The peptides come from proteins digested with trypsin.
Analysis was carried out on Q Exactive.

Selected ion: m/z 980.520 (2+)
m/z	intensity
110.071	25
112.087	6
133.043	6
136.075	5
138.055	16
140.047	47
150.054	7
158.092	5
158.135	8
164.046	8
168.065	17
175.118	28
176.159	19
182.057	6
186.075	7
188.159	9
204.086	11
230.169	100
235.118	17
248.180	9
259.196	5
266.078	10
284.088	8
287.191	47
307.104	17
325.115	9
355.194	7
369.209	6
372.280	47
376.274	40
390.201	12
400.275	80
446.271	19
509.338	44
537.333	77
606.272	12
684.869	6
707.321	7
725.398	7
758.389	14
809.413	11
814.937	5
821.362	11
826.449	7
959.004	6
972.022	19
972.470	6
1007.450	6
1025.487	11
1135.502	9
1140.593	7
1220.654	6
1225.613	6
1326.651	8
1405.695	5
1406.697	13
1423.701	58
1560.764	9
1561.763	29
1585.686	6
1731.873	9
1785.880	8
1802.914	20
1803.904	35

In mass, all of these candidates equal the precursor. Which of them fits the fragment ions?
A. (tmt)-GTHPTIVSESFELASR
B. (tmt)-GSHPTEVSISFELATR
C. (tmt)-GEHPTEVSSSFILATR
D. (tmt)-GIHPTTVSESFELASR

D.

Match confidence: 99%
Marked peaks: Imm-H 110.071; Imm-R-NH3 112.087; y1-NH3 158.092; y1 175.118; cleaved tag 230.169; int(HP) 235.118; a1 259.196; b1 287.191; a2 372.280; int(FEL) 390.201; b2 400.275; y4 446.271; a3 509.338; b3 537.333; y7 809.413; y9 1025.487; b10-H2O 1220.654; y11 1225.613; y12 1326.651; y13-H2O 1405.695; y13 1423.701; y14 1560.764